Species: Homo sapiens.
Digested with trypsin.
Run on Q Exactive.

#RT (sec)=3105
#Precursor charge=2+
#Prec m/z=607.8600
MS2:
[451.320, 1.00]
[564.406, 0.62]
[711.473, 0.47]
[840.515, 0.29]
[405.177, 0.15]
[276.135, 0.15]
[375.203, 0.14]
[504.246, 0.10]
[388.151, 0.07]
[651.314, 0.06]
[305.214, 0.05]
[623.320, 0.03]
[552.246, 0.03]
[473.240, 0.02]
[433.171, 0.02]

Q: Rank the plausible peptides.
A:
  VFQEFIK(+304.21) | 98%

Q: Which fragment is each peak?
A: y1 at 451.320, y2 at 564.406, y3 at 711.473, y4 at 840.515, b3 at 375.203, b4 at 504.246, b5 at 651.314, a5 at 623.320, internal FQ at 276.135, internal FQE at 405.177, internal FQEF at 552.246, intact tag at 305.214

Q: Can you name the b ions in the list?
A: b3, b4 and b5.

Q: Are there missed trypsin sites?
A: None.

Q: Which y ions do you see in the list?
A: y1, y2, y3 and y4.

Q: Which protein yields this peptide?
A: Annexin A6 (ANXA6, P08133), residues 562 to 568.